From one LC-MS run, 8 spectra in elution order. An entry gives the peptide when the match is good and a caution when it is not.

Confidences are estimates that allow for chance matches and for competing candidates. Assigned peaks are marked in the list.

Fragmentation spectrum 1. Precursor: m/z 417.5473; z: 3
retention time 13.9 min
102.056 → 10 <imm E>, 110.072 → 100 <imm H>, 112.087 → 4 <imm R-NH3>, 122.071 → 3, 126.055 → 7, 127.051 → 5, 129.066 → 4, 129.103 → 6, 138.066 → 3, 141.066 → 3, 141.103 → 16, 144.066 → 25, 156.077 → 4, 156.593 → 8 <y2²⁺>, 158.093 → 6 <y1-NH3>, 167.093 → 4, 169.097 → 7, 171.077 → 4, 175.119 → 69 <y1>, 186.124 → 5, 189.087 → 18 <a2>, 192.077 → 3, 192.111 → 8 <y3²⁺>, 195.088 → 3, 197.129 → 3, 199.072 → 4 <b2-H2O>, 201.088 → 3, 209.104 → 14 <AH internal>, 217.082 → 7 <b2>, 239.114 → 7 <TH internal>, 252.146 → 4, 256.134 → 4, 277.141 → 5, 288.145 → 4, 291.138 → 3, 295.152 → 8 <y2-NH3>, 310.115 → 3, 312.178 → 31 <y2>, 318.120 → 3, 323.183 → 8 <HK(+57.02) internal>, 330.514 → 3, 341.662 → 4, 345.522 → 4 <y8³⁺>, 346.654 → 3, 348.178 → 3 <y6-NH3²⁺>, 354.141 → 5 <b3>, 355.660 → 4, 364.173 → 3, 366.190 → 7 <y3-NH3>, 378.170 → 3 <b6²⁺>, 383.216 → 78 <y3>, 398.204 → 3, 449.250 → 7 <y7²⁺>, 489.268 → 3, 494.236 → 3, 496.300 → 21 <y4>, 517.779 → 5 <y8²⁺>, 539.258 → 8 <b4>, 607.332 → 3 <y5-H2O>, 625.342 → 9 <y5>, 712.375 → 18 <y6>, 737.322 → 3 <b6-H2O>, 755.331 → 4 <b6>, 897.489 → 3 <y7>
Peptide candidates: {"DTHK(+57.02)SEIAHR": "90%"}

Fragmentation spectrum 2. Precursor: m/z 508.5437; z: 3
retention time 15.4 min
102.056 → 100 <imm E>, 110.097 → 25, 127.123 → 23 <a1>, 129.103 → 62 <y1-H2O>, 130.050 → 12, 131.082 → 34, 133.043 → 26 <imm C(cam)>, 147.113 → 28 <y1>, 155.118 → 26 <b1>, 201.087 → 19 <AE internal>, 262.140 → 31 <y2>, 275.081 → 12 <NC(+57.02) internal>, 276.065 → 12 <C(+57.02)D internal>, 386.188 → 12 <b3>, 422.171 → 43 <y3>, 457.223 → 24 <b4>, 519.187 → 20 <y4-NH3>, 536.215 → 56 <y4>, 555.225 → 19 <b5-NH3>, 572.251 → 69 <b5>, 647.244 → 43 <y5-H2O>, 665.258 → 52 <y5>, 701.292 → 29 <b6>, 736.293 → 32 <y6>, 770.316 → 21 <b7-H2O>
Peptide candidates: {"(+26.02)-KC(+57.02)AADESAENC(+57.02)DK": "90%"}

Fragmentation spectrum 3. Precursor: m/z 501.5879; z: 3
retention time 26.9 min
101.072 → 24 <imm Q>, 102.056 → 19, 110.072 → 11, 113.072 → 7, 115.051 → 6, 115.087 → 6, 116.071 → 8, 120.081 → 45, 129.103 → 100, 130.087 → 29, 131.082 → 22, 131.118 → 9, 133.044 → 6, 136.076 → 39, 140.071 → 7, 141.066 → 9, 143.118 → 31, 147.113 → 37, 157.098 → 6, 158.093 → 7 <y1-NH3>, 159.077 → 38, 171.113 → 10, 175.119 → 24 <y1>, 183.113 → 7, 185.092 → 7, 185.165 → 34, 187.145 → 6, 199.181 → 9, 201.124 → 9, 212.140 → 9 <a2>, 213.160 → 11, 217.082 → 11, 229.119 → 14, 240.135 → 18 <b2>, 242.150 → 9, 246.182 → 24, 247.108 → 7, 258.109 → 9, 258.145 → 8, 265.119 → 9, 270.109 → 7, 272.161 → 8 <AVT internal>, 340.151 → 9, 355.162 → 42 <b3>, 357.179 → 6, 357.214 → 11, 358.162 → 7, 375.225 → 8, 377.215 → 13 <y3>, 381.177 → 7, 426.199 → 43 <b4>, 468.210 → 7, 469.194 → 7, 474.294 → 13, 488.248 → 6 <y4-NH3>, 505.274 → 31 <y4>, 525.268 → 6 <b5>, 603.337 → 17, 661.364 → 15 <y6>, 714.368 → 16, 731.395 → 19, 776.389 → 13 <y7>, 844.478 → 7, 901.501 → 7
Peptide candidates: {"(+26.02)-VNDAVTTDGVQTTR": "90%"}

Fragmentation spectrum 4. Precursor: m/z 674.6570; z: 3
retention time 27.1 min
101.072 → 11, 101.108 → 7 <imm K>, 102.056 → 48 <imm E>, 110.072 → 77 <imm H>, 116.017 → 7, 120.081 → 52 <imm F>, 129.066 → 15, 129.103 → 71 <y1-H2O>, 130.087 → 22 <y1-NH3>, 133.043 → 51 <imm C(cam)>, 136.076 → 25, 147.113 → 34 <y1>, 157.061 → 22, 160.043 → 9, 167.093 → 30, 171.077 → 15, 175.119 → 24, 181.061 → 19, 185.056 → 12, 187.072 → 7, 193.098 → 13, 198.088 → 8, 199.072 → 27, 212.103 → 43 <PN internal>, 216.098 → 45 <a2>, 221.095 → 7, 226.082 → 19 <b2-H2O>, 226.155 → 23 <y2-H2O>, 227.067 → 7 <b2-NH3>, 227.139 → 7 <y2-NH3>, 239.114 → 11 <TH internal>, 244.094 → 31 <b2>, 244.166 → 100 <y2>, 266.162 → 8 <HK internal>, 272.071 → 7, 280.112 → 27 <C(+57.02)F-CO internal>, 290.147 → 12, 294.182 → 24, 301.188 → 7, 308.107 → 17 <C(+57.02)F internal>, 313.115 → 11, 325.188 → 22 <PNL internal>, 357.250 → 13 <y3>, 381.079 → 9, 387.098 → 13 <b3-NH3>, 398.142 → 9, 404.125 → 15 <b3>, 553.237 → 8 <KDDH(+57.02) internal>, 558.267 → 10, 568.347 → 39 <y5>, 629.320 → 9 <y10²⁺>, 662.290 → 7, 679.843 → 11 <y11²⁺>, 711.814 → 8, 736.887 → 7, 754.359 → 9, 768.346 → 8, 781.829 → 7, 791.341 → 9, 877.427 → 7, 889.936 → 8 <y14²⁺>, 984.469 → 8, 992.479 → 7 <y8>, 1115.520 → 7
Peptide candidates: {"NEC(+57.02)FLTHKDDH(+57.02)PNLPK": "50%", "NEC(+57.02)FLTHKD(+57.02)DHPNLPK": "10%", "NEC(+57.02)FLTHKDD(+57.02)HPNLPK": "10%", "something unlisted": "30%"}
Localization is not certain.

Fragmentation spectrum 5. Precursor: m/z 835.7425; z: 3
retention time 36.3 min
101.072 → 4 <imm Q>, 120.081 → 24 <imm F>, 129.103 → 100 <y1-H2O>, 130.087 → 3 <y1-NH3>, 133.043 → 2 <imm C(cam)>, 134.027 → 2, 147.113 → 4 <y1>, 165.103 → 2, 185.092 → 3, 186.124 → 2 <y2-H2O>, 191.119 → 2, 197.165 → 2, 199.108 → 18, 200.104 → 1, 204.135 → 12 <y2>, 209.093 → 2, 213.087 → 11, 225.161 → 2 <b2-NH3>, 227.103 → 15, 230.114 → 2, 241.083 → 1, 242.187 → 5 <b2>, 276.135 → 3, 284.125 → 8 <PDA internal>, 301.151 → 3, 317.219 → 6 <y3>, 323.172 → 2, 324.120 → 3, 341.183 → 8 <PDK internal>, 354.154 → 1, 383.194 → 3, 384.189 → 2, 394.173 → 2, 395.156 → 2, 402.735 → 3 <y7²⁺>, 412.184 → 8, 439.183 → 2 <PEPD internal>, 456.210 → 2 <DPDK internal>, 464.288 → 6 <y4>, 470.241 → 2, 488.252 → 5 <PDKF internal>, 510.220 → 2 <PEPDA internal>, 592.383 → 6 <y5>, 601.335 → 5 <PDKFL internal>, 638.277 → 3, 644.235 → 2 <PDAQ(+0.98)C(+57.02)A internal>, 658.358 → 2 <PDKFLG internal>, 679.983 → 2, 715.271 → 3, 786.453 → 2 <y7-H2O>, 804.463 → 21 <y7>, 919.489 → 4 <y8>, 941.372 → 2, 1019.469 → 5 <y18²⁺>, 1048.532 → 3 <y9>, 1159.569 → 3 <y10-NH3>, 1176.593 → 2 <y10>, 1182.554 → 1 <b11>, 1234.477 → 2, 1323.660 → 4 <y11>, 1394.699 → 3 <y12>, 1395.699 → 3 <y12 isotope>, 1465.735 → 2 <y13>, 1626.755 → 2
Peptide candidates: {"LKPEPDAQ(+0.98)C(+57.02)AAFQEDPDKFLGK": "90%"}

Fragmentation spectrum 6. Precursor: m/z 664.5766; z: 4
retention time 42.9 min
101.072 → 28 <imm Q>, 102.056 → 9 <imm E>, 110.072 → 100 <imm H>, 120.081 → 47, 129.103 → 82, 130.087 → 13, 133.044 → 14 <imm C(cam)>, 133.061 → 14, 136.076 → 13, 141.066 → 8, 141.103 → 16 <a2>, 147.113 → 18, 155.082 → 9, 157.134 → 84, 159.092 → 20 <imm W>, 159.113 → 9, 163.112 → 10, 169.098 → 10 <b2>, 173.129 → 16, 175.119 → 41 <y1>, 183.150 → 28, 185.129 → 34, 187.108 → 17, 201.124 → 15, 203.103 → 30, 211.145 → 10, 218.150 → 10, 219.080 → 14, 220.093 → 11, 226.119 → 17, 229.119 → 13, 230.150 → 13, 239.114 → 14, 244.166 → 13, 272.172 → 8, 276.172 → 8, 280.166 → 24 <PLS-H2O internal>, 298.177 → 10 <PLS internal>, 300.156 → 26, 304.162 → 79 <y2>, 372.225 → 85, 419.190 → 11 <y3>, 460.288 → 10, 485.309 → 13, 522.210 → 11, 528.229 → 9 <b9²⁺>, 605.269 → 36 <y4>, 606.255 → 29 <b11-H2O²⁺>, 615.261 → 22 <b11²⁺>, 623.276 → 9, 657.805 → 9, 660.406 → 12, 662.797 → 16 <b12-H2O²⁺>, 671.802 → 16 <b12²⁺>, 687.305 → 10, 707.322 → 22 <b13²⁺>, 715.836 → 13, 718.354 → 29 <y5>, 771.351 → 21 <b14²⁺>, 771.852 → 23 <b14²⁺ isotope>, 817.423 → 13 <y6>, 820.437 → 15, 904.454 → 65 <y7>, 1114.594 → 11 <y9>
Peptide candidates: {"APHSC(+57.02)HVEHSSLAQPLSVLWDER": "75%", "something unlisted": "25%"}

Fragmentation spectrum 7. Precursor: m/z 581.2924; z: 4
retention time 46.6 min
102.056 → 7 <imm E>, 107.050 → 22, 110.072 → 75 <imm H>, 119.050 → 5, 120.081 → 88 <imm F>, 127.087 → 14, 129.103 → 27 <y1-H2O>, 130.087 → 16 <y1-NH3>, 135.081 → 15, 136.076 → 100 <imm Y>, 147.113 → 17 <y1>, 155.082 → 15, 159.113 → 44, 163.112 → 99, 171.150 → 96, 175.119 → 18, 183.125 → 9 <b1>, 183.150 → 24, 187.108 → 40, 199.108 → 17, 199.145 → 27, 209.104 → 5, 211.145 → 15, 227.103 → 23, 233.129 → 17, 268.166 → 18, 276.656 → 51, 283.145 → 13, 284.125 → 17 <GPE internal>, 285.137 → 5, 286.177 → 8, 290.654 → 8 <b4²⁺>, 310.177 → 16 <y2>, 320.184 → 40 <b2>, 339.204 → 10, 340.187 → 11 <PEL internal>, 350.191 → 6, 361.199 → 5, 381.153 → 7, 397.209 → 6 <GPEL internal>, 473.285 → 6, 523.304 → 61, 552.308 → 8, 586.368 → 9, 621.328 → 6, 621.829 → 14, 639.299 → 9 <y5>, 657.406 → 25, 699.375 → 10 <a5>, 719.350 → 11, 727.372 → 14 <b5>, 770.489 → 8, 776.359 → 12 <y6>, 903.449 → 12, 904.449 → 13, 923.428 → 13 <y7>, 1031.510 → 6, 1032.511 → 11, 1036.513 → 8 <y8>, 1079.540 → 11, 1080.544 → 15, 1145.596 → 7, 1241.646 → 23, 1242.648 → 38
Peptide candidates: {"(+26.02)-RHPYFYGPELLFHAEEYK": "70%", "something unlisted": "30%"}

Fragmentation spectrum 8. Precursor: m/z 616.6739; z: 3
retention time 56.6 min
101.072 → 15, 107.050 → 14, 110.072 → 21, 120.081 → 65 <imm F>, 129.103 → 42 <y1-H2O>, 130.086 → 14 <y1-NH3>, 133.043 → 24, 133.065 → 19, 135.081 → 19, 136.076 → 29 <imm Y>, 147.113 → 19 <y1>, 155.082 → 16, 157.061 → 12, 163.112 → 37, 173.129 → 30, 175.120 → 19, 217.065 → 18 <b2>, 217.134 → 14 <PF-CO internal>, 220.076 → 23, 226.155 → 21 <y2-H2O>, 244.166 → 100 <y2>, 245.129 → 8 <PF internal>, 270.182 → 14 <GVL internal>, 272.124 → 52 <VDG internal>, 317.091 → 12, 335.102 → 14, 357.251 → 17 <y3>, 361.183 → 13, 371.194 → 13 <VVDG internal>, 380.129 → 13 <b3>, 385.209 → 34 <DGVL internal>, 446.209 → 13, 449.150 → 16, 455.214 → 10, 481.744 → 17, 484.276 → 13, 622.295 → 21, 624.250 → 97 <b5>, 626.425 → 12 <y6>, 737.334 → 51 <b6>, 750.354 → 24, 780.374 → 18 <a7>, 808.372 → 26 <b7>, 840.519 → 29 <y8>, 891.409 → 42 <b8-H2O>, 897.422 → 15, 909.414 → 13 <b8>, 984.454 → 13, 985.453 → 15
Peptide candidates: {"M(+15.99)S(-18.01)YPFLATVVDGVLLPK": "85%", "something unlisted": "15%"}

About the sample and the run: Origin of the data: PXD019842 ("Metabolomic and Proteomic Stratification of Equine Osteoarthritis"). Material from Equus caballus was analysed. The sample: material: synovial fluid; extract: native (no depletion). The proteins underwent trypsin digestion. MS/MS acquired on Q Exactive.